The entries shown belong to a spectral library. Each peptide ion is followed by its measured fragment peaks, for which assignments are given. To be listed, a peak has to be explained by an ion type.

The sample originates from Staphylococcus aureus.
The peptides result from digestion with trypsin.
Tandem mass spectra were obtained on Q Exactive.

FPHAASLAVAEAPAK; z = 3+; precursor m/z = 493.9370
120.0807   12 "imm. F"
129.1020   7 "y1-H2O"
130.0861   3 "y1-NH3"
141.1020   4 "internal-AP-CO"
143.1175   11 "internal-AV-CO"
147.1125   11 "y1"
169.0968   9 "internal-AP"
171.1124   8 "internal-AV"
173.0918   4 "internal-AE-CO"
200.1389   5 "y2-H2O"
201.0866   10 "internal-AE"
207.1238   3 "internal-PH-CO"
209.1025   6 "internal-HA"
218.1495   8 "y2"
235.1183   10 "internal-PH"
272.1233   5 "internal-AEA"
300.1552   3 "internal-VAE"
306.1557   5 "internal-PHA"
315.2019   78 "y3"
343.1981   5 "y7++"
367.1726   3 "internal-HAAS"
377.1924   7 "internal-PHAA"
382.1866   4 "b3"
386.2388   44 "y4"
453.2203   5 "b4"
464.2255   3 "internal-PHAAS"
497.2702   10 "y5-H2O"
515.2812   35 "y5"
524.2616   9 "b5"
577.3074   8 "internal-PHAASL"
586.3180   100 "y6"
593.2820   12 "b6-H2O"
611.2914   10 "b6"
685.3860   37 "y7"
696.3818   20 "a7"
706.3656   17 "b7-H2O"
724.3757   25 "b7"
756.4226   11 "y8"
767.4211   8 "a8"
777.4026   11 "b8-H2O"
795.4127   55 "b8"
894.4810   7 "b9"
P(correct): 99%

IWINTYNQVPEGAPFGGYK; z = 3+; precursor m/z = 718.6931
136.0754   8 "imm. Y"
159.0912   2 "imm. W"
216.0973   2 "internal-NT"
228.1338   2 "internal-IN"
243.1081   6 "internal-NQ"
272.1752   6 "a2"
278.1122   2 "internal-YN"
284.1235   4 "internal-PEG"
300.1700   14 "b2"
329.1815   2 "internal-INT"
355.1607   4 "internal-PEGA"
359.1716   2 "internal-PFGG"
406.1724   2 "internal-YNQ"
413.2539   2 "b3"
414.2131   1 "internal-WIN"
424.2184   6 "y4"
502.7450   1 "y10-H2O++"
515.2605   2 "internal-WINT"
522.2339   2 "internal-PFGGY"
527.2951   2 "b4"
571.2865   2 "y5"
610.3302   4 "b5-H2O"
628.3447   7 "b5"
668.3386   33 "y6"
739.3796   4 "y7"
763.4115   4 "a6"
773.3953   3 "b6-H2O"
791.4072   6 "b6"
796.3974   22 "y8"
887.4379   2 "b7-H2O"
888.4248   3 "b7-NH3"
905.4518   6 "b7"
907.4301   2 "y9-H2O"
925.4391   9 "y9"
1004.4839   4 "y10-H2O"
1015.4976   2 "b8-H2O"
1016.4802   6 "b8-NH3"
1022.4922   100 "y10"
1033.5066   12 "b8"
1115.5508   2 "b9-NH3"
1121.5557   2 "y11"
P(correct): 99%